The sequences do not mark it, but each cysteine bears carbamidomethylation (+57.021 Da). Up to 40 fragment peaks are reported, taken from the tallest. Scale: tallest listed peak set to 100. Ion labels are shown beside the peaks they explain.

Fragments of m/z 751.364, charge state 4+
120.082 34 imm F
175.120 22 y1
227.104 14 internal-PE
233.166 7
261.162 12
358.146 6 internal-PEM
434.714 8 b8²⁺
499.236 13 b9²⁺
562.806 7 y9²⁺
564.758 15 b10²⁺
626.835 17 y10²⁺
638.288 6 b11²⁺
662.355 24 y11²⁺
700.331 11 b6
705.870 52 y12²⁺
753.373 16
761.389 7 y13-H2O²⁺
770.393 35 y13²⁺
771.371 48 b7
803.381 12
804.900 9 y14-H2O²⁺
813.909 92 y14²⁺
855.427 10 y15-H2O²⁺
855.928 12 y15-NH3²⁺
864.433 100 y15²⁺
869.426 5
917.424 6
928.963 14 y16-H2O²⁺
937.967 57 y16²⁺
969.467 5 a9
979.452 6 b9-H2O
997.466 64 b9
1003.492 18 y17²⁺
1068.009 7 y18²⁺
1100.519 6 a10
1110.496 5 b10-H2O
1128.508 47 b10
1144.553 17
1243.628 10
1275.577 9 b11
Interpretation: EDLRGEAPEMFTSESAQTFPVRHPDR
P(correct): 0.99
Modified residues: none
Share of listed intensity explained: 90%
Source protein: Thrombospondin type-1 domain-containing protein 4 (THSD4, Q6ZMP0)
Residues whose order the peaks leave open: E1-E6, T18-D25

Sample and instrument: The analysed material came from Homo sapiens. Peptides were produced with trypsin as the protease. Frag. method: HCD.